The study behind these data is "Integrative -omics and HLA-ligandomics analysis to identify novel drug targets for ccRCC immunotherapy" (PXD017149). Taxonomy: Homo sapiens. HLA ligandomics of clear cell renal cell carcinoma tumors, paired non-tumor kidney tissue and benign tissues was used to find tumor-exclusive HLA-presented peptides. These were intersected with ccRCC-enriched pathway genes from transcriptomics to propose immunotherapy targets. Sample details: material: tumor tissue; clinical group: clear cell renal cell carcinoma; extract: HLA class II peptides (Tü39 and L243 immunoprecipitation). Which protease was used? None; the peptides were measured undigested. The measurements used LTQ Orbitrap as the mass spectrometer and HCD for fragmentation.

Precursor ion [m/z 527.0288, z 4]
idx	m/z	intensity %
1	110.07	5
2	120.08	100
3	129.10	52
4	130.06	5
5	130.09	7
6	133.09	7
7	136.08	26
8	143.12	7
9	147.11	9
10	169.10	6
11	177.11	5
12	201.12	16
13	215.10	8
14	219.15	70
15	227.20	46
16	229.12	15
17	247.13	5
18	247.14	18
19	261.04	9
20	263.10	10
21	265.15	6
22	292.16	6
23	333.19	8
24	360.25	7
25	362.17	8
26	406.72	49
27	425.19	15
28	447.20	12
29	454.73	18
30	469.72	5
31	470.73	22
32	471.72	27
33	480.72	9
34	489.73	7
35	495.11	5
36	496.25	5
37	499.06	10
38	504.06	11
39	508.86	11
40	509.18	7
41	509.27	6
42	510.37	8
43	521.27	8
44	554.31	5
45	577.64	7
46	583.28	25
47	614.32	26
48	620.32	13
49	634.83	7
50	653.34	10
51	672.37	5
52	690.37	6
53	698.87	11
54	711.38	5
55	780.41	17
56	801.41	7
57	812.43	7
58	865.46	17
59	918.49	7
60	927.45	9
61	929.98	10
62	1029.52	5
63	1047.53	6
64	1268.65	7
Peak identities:
  147.11 y1
  333.19 y2
  496.25 y3
  583.28 y4
  711.38 y5
  812.43 y6
  406.72 y6^2
  927.45 y7
  1268.65 y10
  634.83 y10^2
  698.87 y11^2
  780.41 y12^2
  865.46 y14^2
  929.98 y15^2
  620.32 y15^3
  653.34 y16^3
  247.14 b2
  129.10 y1-H2O
  130.09 y1-NH3
  219.15 a2
  201.12 VE-CO internal
  229.12 VE internal
  292.16 YK internal
  120.08 F immonium
  136.08 Y immonium
Putative peptide: FVEGIYKVEIDTKSYWK
Confidence: moderate, 65%
Runners-up: FVEGLYKVELDTKSYWK - very weak, 30%
Mass alone cannot separate the I and L versions.
Observed mass: 2104.086 Da